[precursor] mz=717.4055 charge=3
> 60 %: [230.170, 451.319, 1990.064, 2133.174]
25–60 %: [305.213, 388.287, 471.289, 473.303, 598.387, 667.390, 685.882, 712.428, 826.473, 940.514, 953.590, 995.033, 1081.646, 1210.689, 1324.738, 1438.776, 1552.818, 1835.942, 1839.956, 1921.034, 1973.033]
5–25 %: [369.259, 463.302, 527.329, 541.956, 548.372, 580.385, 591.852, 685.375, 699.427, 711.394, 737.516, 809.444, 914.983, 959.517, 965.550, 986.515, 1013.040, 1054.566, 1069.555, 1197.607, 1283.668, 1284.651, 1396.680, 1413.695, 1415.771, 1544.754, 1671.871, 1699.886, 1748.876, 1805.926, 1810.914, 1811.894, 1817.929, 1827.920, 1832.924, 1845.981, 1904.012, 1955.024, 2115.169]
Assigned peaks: 305.21 is cleaved tag, 369.26 is b1^2, 451.32 is y1, 598.39 is y2, 711.39 is parent-H2O^3, 712.43 is y3, 737.52 is b1, 809.44 is y4-NH3, 826.47 is y4, 940.51 is y5, 953.59 is b3, 1069.56 is y6, 1081.65 is b4, 1197.61 is y7, 1210.69 is b5, 1324.74 is b6, 1413.70 is y9, 1438.78 is b7, 1552.82 is b8, 1699.89 is b9
Match: (tmtpro)-K(tmtpro)SEQENNNFK(tmtpro)
Chance of being right: 0.99
Chemical formula: C75[13C]21H155N19[15N]6O29 | Explained intensity: 36% | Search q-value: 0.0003 | From protein: Microtubule-associated protein (Map4, A0A0G2JFH2) | Precursor neutral mass: 2149.195 Da

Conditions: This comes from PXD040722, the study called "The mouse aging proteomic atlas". Derived from Mus musculus. Enzyme: trypsin. The instrument used was Orbitrap Fusion Lumos.